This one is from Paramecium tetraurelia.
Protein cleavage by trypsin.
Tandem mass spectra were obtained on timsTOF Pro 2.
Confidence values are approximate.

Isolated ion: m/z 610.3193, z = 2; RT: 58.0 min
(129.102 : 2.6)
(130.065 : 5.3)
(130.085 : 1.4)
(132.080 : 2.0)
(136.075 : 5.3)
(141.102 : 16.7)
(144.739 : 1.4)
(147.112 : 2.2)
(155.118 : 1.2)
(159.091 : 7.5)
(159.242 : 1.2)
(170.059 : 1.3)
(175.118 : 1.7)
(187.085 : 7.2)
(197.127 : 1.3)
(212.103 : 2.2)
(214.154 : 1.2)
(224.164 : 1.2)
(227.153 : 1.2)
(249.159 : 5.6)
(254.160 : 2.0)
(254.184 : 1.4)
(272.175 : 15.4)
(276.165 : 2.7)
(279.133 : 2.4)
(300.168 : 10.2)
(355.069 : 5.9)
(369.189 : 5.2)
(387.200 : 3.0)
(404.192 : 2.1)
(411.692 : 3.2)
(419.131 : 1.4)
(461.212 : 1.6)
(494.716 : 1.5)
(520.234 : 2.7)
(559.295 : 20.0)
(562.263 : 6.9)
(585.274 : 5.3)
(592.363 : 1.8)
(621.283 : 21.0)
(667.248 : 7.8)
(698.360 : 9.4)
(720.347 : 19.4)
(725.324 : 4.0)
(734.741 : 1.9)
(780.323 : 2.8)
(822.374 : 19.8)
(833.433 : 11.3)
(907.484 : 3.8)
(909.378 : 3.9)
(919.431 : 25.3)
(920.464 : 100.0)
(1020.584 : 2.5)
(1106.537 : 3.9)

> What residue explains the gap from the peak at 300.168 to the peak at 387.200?
The residue mass of serine (S) is 87.032, which matches the gap of 87.032.

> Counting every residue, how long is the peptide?
The peptide is 10 residues long.

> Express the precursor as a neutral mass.
Using (m/z − 1.00728) × 2, the mass is 1218.624 Da.

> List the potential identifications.
LWSLVTDETR
Estimated probability: 99%
Runners-up: none found

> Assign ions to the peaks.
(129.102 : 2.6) ?
(130.065 : 5.3) ?
(130.085 : 1.4) ?
(132.080 : 2.0) ?
(136.075 : 5.3) ?
(141.102 : 16.7) ?
(144.739 : 1.4) ?
(147.112 : 2.2) ?
(155.118 : 1.2) ?
(159.091 : 7.5) W immonium
(159.242 : 1.2) ?
(170.059 : 1.3) ?
(175.118 : 1.7) y1
(187.085 : 7.2) ?
(197.127 : 1.3) ?
(212.103 : 2.2) ?
(214.154 : 1.2) ?
(224.164 : 1.2) ?
(227.153 : 1.2) ?
(249.159 : 5.6) ?
(254.160 : 2.0) ?
(254.184 : 1.4) ?
(272.175 : 15.4) a2
(276.165 : 2.7) y2
(279.133 : 2.4) ?
(300.168 : 10.2) b2
(355.069 : 5.9) ?
(369.189 : 5.2) b3-H2O
(387.200 : 3.0) b3
(404.192 : 2.1) ?
(411.692 : 3.2) ?
(419.131 : 1.4) ?
(461.212 : 1.6) ?
(494.716 : 1.5) ?
(520.234 : 2.7) y4
(559.295 : 20.0) ?
(562.263 : 6.9) ?
(585.274 : 5.3) ?
(592.363 : 1.8) ?
(621.283 : 21.0) y5
(667.248 : 7.8) ?
(698.360 : 9.4) ?
(720.347 : 19.4) y6
(725.324 : 4.0) ?
(734.741 : 1.9) ?
(780.323 : 2.8) ?
(822.374 : 19.8) ?
(833.433 : 11.3) y7
(907.484 : 3.8) ?
(909.378 : 3.9) ?
(919.431 : 25.3) ?
(920.464 : 100.0) y8
(1020.584 : 2.5) ?
(1106.537 : 3.9) y9

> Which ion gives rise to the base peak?
You are looking at y8 at m/z 920.464, which corresponds to the last 8 residues (SLVTDETR), charge 1+.